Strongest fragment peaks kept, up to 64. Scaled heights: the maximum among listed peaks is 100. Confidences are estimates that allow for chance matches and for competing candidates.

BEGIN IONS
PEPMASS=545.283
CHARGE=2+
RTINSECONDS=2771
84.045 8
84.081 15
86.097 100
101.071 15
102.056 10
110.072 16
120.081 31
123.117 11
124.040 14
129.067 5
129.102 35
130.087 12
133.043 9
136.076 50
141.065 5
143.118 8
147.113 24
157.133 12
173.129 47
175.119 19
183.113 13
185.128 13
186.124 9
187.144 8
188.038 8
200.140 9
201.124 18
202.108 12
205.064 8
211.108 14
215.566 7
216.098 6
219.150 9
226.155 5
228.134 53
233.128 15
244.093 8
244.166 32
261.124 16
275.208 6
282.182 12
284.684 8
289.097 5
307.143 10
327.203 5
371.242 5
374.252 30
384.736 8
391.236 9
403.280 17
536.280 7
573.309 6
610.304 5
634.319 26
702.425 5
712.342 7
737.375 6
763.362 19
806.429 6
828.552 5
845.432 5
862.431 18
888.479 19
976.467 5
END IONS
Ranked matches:
- LNVEGGEFPK | very high
Monoisotopic mass: 1088.5502 Da
Backbone bonds with an ion: 7 of 9
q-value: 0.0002
Organism: Ectocarpus siliculosus
Observed mass: 1088.551 Da
Residues the ladder does not order: G5-E7
Peak identities: 86.097 is L/I immonium, 228.134 is b2, 129.102 is y1-H2O, 244.166 is y2, 120.081 is F immonium, 634.319 is y6, 147.113 is y1, 763.362 is y7, 862.431 is y8, 84.081 is K-NH3 immonium, 211.108 is b2-NH3, 130.087 is y1-NH3, 102.056 is E immonium, 391.236 is y3, 200.140 is a2, 244.093 is int. EGG, 84.045 is E-H2O immonium, 536.280 is precursor-H2O(2+), 976.467 is y9, 226.155 is y2-H2O, 327.203 is b3

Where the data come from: The specimen is from Ectocarpus siliculosus. Experimental condition: strain: Ec32; material: histones from isolated nuclei; extract: acid-extracted histones, SDS-PAGE gel band, protease digest. The sample was digested using trypsin. The instrument was Q Exactive HF-X, and the fragmentation method was HCD.